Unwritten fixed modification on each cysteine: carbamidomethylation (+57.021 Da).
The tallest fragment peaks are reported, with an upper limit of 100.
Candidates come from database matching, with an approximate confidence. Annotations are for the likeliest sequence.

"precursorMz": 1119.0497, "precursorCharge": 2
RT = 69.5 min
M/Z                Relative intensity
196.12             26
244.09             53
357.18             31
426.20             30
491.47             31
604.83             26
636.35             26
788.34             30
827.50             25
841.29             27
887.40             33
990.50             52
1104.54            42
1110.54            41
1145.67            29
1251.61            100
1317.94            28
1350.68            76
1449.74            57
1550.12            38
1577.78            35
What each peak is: {"y9": 990.50, "y10": 1104.54, "y11": 1251.61, "y12": 1350.68, "y13": 1449.74, "y14": 1577.78, "b2": 244.09, "b3": 357.18, "b7": 788.34, "b8": 887.40, "b4-H2O": 426.20, "precursor-NH3++": 1110.54}
Potential peptides:
#1 ENISSEQVVFNGEASKEEIK [90%]
Modified residues: none; Monoisotopic mass: 2236.0859 Da; Precursor mass error: -0.5 ppm; Matched intensity: 69%; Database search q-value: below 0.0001; Protein match: Glycerol dehydrogenase (gldA, A0ABM5LTC0); Position in protein: 90-109; Species: Bacillus atrophaeus; Order taken from the database: E1-N2, S4-E6, G12-K20

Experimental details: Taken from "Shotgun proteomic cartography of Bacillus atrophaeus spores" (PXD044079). Sample organism: Bacillus atrophaeus ATCC 9372. Recorded for this sample: strain: ATCC 9372; material: spores; extract: SDS-PAGE single band, trypsin digest. Proteolysis was carried out with trypsin. The instrument in this experiment was Q Exactive HF.